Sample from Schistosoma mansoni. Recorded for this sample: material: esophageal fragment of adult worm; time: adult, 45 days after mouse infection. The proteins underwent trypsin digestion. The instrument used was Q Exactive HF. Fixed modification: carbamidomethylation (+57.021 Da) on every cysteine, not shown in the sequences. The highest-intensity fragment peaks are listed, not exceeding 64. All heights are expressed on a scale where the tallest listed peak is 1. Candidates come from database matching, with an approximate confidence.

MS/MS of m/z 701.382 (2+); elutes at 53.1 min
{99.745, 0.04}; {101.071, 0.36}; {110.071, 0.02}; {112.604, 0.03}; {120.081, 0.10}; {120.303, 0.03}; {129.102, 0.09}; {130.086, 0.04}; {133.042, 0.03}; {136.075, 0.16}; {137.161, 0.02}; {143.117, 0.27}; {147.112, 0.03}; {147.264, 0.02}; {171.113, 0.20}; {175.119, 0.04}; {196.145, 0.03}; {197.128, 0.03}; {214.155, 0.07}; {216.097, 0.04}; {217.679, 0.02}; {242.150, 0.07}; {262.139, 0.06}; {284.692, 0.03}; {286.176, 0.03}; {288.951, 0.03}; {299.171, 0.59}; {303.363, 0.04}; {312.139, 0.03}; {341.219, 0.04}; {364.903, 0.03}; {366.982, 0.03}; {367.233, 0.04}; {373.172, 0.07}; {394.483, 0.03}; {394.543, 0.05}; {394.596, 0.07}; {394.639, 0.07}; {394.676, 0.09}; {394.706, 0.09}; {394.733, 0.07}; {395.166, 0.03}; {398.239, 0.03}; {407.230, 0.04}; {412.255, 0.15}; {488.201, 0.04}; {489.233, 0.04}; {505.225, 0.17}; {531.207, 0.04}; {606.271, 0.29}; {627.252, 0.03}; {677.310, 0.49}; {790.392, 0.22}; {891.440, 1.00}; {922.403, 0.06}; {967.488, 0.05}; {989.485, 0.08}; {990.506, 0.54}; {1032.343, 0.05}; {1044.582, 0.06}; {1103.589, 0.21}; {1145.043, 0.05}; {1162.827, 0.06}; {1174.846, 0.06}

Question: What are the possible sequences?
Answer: GIQLVTLATNEDK
How sure: near certain, 99%

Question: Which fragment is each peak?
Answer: 147.11 = y1, 262.14 = y2, 505.23 = y4, 606.27 = y5, 677.31 = y6, 790.39 = y7, 891.44 = y8, 990.51 = y9, 1103.59 = y10, 171.11 = b2, 299.17 = b3, 412.26 = b4, 129.10 = y1-H2O, 130.09 = y1-NH3, 373.17 = y3-H2O, 488.20 = y4-NH3, 143.12 = a2, 214.16 = internal-IQ-CO, 216.10 = internal-TN, 242.15 = internal-IQ, 286.18 = internal-TLA, 341.22 = internal-QLV, 101.07 = imm. Q

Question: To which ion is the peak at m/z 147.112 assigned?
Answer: m/z 147.112 is labelled y1, which refers to the last residue (K), charge 1+.

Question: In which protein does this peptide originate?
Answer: vesicle-fusing ATPase (G4VPD0), residues 6 to 18.